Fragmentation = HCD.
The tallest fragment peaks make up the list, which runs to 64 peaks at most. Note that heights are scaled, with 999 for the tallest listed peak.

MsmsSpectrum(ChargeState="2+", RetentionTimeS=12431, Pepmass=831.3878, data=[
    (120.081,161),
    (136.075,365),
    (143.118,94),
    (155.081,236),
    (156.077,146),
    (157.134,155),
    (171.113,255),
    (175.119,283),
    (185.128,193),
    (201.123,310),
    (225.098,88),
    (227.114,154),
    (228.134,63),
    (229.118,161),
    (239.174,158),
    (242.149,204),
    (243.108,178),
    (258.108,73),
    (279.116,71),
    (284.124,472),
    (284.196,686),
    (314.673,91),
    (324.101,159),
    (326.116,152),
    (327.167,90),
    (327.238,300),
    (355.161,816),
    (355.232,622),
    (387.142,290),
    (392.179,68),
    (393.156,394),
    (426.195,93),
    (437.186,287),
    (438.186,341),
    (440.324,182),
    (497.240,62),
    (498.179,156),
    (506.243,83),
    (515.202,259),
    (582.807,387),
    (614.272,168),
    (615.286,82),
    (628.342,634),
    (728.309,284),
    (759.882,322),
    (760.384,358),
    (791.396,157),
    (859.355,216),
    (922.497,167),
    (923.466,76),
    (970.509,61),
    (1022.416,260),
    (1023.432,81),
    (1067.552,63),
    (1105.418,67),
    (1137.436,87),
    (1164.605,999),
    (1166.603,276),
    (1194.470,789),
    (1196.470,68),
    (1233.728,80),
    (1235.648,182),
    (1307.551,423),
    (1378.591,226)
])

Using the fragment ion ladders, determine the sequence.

Precursor m/z 831.3878, charge 2+, neutral mass 1660.761 Da.

y series, C-terminal end first, starting from the mass of water plus a proton (19.018):
y2 227.114: +208.096 = maybe A + H; order not shown
y3 387.142: +160.028 = C(+57.02)
y4 515.202: +128.060 = Q
y5 614.272: +99.070 = V
y6 728.309: +114.037 = N
y7 859.355: +131.046 = M
y8 1022.416: +163.061 = Y
y9 1137.436: +115.020 = D
y10 1194.470: +57.034 = G
y11 1307.551: +113.081 = L/I
y12 1378.591: +71.040 = A
MH+ minus the last y ion: 283.18 = an unread stretch

b ladder (N-terminus first), start = proton (1.007):
b2 171.113: +170.106 = maybe A + V, or G + L/I; order not shown
b3 284.196: +113.083 = L/I
b4 355.232: +71.036 = A

The steps fix <gap 170.106>LALGDYMNVQC(cam)<gap 208.096>, where a mass stands for residues that they leave open. L is written for L/I.

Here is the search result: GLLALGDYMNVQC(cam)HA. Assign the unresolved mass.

GL weighs 170.106, for the gap of 170.106.
HA weighs 208.096, for the gap of 208.096.
The whole peptide comes to 1660.770 Da, against 1660.761 measured.

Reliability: 90%
Marked peaks: y2+ = 227.114, y3+ = 387.142, y4+ = 515.202, y5+ = 614.272, y6+ = 728.309, y7+ = 859.355, y8+ = 1022.416, y9+ = 1137.436, y10+ = 1194.470, y11+ = 1307.551, y12+ = 1378.591, b2+ = 171.113, b3+ = 284.196, b4+ = 355.232, y4-NH3+ = 498.179, a2+ = 143.118, a4+ = 327.238, internal ALG = 242.149, imm(Y) = 136.075